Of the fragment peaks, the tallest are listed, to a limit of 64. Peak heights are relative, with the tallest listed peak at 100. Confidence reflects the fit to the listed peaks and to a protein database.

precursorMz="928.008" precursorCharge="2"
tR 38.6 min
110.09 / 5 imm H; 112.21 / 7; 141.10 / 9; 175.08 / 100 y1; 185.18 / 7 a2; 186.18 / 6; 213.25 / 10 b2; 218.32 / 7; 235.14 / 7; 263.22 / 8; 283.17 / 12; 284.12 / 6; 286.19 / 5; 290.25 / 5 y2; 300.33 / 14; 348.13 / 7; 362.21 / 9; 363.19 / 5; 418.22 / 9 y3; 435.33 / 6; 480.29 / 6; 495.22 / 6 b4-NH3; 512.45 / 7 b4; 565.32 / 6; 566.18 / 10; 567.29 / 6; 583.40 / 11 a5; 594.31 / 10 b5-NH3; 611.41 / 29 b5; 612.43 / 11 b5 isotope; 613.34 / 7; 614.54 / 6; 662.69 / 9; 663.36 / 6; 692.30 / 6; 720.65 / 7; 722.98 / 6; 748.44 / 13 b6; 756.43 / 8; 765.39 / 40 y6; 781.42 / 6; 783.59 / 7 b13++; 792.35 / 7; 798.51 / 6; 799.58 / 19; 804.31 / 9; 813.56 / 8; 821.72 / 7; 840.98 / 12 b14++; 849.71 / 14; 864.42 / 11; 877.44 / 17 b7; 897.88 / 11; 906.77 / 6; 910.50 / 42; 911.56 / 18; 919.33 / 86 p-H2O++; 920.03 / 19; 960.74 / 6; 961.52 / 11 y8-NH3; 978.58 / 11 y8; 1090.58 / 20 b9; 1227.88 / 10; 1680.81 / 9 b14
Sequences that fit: {"LVNK[Carbamidomethyl]VHEGRPHIQDR": "75%"}
Observed mass: 1854.001 Da

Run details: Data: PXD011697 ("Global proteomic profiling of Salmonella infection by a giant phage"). Sample source (organism): Salmonella phage SPN3US. Sample details: material: cells; medium: M9CA medium with glucose. The protein sample was treated with trypsin for digestion. Instrument used: Orbitrap Fusion Lumos. Low-resolution MS/MS; allow 0.5 m/z on fragment masses.